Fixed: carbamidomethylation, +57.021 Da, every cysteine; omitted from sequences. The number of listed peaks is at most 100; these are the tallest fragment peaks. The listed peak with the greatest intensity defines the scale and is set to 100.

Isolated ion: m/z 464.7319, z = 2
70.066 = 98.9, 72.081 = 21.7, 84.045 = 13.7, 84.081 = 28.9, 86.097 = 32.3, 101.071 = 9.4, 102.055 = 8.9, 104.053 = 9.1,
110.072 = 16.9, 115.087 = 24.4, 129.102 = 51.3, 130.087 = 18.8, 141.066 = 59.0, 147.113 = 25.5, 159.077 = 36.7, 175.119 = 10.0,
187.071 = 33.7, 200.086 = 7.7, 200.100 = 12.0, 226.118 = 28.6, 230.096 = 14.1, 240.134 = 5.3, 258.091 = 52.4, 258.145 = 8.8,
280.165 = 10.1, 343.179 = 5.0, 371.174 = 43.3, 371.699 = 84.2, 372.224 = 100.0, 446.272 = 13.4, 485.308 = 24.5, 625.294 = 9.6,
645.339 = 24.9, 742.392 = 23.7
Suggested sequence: ADPCIPQK
Est. probability: 0.99
Alternatives: none close
Elemental formula: C39H65N11O13S; Matched intensity: 78%; Backbone bonds with an ion: 5 of 7; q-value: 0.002; Observed mass: 927.449 Da; Order taken from the database: A1-D2, P6-Q7
Annotated peaks: 70.066 -> imm(P) | 84.045 -> imm(Q-NH3) | 84.081 -> imm(K-NH3) | 86.097 -> imm(L/I) | 101.071 -> imm(Q) | 129.102 -> y1-H2O | 130.087 -> y1-NH3 | 147.113 -> y1 | 159.077 -> a2 | 187.071 -> b2 | 226.118 -> PQ internal | 230.096 -> PC-CO internal | 258.091 -> PC internal | 258.145 -> y2-NH3 | 371.174 -> PCI internal | 371.699 -> y6++ | 372.224 -> y3 | 485.308 -> y4 | 645.339 -> y5 | 742.392 -> y6

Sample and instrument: Sample: Rattus norvegicus. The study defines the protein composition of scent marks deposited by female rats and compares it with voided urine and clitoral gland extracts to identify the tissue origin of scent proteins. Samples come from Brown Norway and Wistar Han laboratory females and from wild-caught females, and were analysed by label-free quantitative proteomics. Recorded for this sample: method: nanoLC-MS/MS, data-dependent acquisition, label-free. Enzyme used for proteolysis: trypsin.